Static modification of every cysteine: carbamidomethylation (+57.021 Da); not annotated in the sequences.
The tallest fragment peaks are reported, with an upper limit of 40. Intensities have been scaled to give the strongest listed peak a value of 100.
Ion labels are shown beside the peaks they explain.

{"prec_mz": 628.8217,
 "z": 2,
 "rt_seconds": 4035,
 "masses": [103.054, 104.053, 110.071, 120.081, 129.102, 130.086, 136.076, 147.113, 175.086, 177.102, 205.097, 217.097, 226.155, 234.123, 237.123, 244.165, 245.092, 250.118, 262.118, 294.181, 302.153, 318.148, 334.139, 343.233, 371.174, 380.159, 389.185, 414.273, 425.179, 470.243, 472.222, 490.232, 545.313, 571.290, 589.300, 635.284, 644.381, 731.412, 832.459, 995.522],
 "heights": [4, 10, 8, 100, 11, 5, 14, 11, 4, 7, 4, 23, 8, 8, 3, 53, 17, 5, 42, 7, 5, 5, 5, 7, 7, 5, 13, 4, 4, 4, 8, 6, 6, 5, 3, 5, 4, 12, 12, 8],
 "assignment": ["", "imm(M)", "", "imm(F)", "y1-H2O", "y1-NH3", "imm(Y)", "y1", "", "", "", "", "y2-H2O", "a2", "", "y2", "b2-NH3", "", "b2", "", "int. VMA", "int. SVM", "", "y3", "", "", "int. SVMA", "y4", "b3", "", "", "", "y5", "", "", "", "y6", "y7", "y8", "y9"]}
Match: FNYTSVMAVPK (very strong)
Modifications: none | Precursor mass error: +1.4 ppm | Bonds covered: 9 of 10 | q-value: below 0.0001 | From protein: Large ribosomal subunit protein uL5 (rplE, Q8DS25) | Residues: 21-31 | Observed mass: 1255.629 Da

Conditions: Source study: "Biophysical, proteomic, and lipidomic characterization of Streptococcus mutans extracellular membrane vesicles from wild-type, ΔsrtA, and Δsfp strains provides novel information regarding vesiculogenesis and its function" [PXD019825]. organism=Streptococcus mutans serotype C. Recorded for this sample: material: cytoplasmic membrane; medium: Terleckyj defined medium; genotype: wild type. Proteins were subjected to digestion with trypsin. The mass spectrometer used for acquisition was Q Exactive HF.